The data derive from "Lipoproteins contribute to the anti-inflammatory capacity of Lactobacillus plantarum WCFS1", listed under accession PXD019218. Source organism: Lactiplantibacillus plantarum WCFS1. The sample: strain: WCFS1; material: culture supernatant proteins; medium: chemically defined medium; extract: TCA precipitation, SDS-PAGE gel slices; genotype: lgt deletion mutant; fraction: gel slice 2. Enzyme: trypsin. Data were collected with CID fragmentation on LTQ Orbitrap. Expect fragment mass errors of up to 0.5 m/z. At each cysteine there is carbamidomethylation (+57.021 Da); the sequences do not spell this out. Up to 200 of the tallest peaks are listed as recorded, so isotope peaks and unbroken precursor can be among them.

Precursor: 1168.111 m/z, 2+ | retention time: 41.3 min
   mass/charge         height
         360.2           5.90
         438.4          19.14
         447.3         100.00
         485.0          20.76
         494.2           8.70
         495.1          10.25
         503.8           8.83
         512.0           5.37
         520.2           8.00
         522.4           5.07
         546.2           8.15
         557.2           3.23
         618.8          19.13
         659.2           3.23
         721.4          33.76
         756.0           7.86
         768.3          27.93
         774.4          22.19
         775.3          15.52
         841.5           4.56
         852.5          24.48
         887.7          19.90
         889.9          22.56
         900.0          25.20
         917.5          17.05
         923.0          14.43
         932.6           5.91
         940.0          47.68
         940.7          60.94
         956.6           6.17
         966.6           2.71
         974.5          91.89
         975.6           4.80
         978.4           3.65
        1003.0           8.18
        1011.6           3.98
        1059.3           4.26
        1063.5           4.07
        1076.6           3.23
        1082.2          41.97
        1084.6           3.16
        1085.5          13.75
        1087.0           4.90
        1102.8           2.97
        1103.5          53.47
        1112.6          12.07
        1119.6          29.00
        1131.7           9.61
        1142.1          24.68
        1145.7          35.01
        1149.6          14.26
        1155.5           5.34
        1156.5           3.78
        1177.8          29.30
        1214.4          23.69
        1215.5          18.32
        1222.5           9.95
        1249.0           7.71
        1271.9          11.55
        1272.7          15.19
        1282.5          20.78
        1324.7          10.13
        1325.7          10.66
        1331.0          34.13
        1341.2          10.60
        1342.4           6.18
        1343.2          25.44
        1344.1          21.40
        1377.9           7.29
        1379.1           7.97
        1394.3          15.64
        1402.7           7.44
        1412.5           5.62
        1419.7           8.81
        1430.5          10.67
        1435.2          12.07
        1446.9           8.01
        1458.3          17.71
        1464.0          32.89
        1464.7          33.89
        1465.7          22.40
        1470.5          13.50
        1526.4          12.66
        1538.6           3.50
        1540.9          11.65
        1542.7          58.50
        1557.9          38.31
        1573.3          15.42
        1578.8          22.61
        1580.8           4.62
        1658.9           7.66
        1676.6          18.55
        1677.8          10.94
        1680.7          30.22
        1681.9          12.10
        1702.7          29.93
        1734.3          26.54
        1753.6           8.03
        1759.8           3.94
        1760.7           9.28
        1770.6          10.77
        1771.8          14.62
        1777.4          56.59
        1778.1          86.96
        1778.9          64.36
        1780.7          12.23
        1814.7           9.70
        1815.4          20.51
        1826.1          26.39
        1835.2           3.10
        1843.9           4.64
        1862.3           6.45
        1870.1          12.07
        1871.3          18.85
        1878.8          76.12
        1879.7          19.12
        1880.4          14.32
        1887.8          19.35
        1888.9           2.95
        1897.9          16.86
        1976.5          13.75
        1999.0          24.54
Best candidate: LGATITPTDSFQQSIDLVSQGR via the M+1 peak
Confidence: 90%
Modified residues: none
Formula: C100H164N28O36
Explained intensity: 34%
Bonds covered: 11 of 21
Protein match: Cystine ABC transporter, substrate binding protein (lp_3209, F9UTB5)
Taxon: Lactiplantibacillus plantarum
Residues the ladder does not order: L1-I5, T8-D9, S10-Q13, Q20-R22
Assignments:
- 360.2: y3
- 447.3: y4
- 546.2: y5
- 557.2: b6
- 659.2: y6
- 774.4: y7
- 852.5: b9-H2O
- 887.7: y8
- 940.0: y17²⁺
- 956.6: y9-H2O
- 974.5: y9
- 975.6: y9+i
- 1076.6: a11
- 1084.6: y10-H2O
- 1085.5: y10-NH3
- 1214.4: b12-H2O
- 1464.7: y13
- 1465.7: y13+i
- 1542.7: b15-H2O
- 1658.9: b16-NH3
- 1680.7: y15
- 1681.9: y15+i
- 1759.8: y16-H2O
- 1771.8: b17-NH3
- 1778.1: y16
- 1870.1: b18-H2O
- 1878.8: y17
- 1879.7: y17+i
- 1887.8: b18
- 1888.9: b18+i